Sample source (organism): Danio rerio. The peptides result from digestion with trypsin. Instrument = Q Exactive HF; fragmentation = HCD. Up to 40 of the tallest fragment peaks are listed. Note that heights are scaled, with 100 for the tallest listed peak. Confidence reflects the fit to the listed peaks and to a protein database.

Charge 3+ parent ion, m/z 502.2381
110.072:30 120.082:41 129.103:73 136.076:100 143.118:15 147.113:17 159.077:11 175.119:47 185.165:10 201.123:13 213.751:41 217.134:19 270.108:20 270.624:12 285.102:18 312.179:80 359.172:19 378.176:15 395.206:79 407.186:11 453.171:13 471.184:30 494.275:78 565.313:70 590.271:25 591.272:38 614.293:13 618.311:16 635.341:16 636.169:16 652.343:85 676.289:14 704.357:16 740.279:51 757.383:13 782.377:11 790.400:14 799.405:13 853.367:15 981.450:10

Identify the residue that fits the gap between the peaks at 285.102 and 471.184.
They sit 186.082 apart, and that matches tryptophan (W) (residue mass 186.079).

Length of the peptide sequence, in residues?
Its length is 13 residues.

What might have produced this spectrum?
HM[+15.9949]WPGDLSAVYGR, firm

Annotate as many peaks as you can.
175.119 (y1); 395.206 (y3); 494.275 (y4); 565.313 (y5); 652.343 (y6); 285.102 (b2); 471.184 (b3); 740.279 (b6); 853.367 (b7); 378.176 (y3-NH3); 407.186 (b3-CH4SO); 453.171 (b3-H2O); 676.289 (b6-CH4SO); 159.077 (int. SA); 201.123 (int. LS); 270.108 (int. PGD); 110.072 (imm. H); 136.076 (imm. Y)

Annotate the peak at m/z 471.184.
m/z 471.184 corresponds to b3, i.e. the first 3 residues (HMW), charge 1+.

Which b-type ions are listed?
b2, b3, b6 and b7.